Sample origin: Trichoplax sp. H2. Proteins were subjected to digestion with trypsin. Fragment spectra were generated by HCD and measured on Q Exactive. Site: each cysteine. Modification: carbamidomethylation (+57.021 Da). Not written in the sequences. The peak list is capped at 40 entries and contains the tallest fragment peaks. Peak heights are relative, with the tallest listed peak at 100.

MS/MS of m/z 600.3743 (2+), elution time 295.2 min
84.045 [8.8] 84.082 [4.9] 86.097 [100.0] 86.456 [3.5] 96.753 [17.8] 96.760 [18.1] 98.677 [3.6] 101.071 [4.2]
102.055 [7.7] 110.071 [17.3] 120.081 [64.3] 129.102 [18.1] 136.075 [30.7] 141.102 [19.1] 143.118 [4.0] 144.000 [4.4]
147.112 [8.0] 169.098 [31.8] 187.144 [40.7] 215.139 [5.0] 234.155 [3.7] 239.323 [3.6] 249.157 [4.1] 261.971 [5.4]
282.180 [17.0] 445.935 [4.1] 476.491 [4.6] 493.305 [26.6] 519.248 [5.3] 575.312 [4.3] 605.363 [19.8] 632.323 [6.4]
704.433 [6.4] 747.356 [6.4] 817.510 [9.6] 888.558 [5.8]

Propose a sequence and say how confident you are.
TLPAIVPFTLK (confidence 99%)

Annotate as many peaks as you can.
* 147.112 = y1
* 605.363 = y5
* 704.433 = y6
* 817.510 = y7
* 888.558 = y8
* 493.305 = y9++
* 215.139 = b2
* 129.102 = y1-H2O
* 187.144 = a2
* 141.102 = int PA-CO
* 169.098 = int PA
* 282.180 = int LPA
* 84.082 = Imm-K-NH3
* 86.097 = Imm-L/I
* 120.081 = Imm-F

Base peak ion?
Ion Imm-L/I is the peak at m/z 86.097: the immonium ion of leucine or isoleucine.

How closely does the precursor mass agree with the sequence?
The expected m/z is 600.3735, making the error +1.3 ppm.